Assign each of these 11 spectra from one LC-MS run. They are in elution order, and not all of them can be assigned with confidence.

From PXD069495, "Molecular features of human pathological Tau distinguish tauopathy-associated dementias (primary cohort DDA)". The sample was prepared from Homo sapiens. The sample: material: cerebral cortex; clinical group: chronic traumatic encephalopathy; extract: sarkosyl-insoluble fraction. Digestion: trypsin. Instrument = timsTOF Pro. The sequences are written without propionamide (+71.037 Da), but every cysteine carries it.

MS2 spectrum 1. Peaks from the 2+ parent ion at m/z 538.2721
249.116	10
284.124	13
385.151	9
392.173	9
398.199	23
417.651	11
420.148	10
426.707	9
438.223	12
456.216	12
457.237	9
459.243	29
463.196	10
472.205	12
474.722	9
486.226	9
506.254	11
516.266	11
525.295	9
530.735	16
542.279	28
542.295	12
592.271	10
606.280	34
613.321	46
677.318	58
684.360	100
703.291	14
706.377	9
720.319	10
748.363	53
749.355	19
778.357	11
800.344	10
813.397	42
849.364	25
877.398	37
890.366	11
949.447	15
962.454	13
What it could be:
1) LLDQM(ox)ETPL 0.75
2) none of these 0.25
Measured neutral mass: 1074.530 Da
Marked peaks: 459.24 is y4, 542.28 is y5-CH4SO, 606.28 is y5, 849.36 is y7, 962.45 is y8

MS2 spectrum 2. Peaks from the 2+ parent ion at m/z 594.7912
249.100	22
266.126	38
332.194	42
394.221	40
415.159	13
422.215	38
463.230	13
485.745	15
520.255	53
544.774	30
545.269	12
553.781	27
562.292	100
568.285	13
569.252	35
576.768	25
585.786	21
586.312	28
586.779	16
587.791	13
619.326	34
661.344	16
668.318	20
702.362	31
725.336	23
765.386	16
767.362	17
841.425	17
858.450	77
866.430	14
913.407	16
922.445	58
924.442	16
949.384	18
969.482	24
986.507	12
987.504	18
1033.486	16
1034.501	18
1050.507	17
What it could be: no confident match
Measured neutral mass: 1187.568 Da

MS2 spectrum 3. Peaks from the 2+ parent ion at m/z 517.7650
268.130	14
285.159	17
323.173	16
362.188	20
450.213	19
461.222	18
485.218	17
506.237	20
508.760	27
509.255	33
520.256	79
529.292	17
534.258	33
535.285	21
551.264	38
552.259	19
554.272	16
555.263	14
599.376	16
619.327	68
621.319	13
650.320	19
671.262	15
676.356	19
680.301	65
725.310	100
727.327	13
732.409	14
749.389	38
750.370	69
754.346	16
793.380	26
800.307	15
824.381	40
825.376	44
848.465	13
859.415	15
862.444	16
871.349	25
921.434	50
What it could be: unidentified
Measured neutral mass: 1033.515 Da

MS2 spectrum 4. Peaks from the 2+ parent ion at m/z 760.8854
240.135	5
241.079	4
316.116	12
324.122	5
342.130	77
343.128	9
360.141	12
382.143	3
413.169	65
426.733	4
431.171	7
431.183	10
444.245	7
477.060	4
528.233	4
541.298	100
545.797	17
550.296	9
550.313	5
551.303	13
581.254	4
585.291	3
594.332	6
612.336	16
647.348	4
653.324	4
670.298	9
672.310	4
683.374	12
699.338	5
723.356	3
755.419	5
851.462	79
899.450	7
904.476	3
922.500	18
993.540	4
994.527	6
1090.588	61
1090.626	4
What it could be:
1) (ac)-SETAPAAPAAAPPAEK 0.99
Calculated mass: 1519.7518 Da | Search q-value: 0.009 | Protein: Histone H1.2 (H1-2, P16403) | Measured neutral mass: 1519.756 Da | Stretches of unproven order: S1-T3, P8-A9, P13-K16
Marked peaks: 240.14 is APA internal, 241.08 is b2-H2O, 342.13 is b3-H2O, 360.14 is b3, 413.17 is b4-H2O, 431.18 is b4, 444.25 is y4, 528.23 is b5, 541.30 is y5, 545.80 is y12 2+, 581.25 is b6-H2O, 594.33 is y6-H2O, 612.34 is y6, 670.30 is b7, 683.37 is y7, 851.46 is y9, 922.50 is y10, 993.54 is y11, 1090.59 is y12

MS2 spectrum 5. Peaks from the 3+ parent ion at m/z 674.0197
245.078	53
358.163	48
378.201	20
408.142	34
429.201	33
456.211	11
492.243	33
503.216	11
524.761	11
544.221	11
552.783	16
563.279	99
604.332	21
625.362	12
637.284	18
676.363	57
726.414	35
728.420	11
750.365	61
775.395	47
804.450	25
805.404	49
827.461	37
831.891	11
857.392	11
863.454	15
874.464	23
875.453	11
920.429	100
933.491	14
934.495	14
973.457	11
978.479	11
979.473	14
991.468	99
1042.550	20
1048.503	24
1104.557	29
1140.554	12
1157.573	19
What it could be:
1) TKDEYLINSQTTEHIVK with an M+1 precursor 0.90
Calculated mass: 2018.0320 Da | Measured neutral mass: 2019.037 Da (M+1 peak) | Stretches of unproven order: T1-Y5, S9-Q10, E13-K17
Marked peaks: 456.21 is b4-H2O, 625.36 is y5, 637.28 is b5, 726.41 is y6, 750.37 is b6, 827.46 is y7, 863.45 is b7, 1042.55 is y9
Probably mixed in: DELADEIANSSGK, 2+, precursor 674.82. Ions: 245.08 is b2, 358.16 is b3, 378.20 is y4, 429.20 is b4, 492.24 is y5, 544.22 is b5, 563.28 is y6, 676.36 is y7, 805.40 is y8, 857.39 is b8, 920.43 is y9, 991.47 is y10, 1104.56 is y11

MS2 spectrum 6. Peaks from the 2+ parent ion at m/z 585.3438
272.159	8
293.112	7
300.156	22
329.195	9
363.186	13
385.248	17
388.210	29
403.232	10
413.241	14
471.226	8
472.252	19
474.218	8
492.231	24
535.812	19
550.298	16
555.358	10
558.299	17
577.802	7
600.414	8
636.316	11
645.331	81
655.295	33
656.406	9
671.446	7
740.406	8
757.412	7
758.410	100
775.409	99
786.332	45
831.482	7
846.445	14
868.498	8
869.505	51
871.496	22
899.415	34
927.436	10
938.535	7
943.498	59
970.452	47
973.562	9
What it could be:
1) ILPAPQFGAQK 0.90
Calculated mass: 1168.6604 Da | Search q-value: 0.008 | Protein: BCAS3 microtubule associated cell migration factor (BCAS3, Q9H6U6) | Measured neutral mass: 1168.673 Da | Stretches of unproven order: P5-Q6, G8-K11
Marked peaks: 388.21 is y7 2+, 403.23 is y4, 472.25 is y9 2+, 550.30 is y5, 775.41 is y7, 846.45 is y8, 943.50 is y9

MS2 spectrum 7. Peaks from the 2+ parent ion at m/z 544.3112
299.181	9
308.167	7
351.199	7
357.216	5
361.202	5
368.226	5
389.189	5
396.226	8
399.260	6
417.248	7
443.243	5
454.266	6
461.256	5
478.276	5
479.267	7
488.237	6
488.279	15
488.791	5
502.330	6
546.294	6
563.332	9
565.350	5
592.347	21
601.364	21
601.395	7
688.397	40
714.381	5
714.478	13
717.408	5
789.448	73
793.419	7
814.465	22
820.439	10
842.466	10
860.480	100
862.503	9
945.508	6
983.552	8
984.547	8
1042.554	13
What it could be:
1) NLATSLAELR 0.99
Calculated mass: 1086.6033 Da | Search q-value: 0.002 | Protein: Talin-2 (TLN2, Q9Y4G6) | Measured neutral mass: 1086.608 Da | Stretches of unproven order: N1-L2, E8-R10
Marked peaks: 417.25 is y3, 478.28 is y9-H2O 2+, 488.28 is y4, 601.36 is y5, 688.40 is y6, 789.45 is y7, 842.47 is y8-H2O, 860.48 is y8

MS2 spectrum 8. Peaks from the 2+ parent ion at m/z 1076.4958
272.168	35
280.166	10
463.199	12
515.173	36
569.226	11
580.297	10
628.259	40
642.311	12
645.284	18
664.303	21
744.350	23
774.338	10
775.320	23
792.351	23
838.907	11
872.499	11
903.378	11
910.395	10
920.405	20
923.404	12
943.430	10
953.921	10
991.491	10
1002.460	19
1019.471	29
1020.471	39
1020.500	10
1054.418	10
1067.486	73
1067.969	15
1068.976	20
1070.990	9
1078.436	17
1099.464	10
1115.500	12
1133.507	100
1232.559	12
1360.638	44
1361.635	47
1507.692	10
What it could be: unassigned
Measured neutral mass: 2150.977 Da

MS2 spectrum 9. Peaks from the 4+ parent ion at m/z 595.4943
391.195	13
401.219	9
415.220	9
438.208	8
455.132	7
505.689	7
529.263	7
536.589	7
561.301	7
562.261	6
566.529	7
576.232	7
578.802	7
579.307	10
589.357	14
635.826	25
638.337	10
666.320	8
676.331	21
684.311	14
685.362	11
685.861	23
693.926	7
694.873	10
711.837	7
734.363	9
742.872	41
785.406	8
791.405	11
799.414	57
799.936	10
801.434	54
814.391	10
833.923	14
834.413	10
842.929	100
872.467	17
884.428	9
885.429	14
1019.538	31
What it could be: no reliable match
Measured neutral mass: 2377.948 Da
Several fragments fit a peptide of similar m/z: VSLDVNHFAPDELTVK, 3+, precursor 595.31. Ions: 415.22 is b4, 589.36 is y5, 801.43 is y7, 872.47 is y8, 1019.54 is y9

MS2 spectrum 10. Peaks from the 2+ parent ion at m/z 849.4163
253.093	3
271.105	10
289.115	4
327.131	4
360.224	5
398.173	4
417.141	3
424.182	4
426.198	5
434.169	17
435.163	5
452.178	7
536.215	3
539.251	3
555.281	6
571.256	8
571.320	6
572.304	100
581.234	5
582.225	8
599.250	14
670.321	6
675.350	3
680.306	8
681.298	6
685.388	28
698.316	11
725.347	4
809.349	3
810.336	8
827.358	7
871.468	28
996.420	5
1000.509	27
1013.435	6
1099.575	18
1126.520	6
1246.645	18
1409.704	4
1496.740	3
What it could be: unknown
Measured neutral mass: 1696.818 Da
Several fragments fit a peptide of similar m/z: NSSYFVEWIPNNVK, 2+, precursor 848.92. Ions: 289.12 is b3, 360.22 is y3, 452.18 is b4, 571.32 is y5, 599.25 is b5, 698.32 is b6, 827.36 is b7, 1013.44 is b8, 1126.52 is b9

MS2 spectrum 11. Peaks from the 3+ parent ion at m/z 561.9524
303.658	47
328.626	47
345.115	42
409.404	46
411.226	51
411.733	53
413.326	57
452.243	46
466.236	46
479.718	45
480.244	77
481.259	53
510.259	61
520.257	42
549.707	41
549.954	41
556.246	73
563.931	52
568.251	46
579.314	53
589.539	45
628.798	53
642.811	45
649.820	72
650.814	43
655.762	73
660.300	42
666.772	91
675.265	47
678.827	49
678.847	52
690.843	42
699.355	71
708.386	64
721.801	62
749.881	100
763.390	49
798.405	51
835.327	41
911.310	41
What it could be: no confident match
Measured neutral mass: 1682.835 Da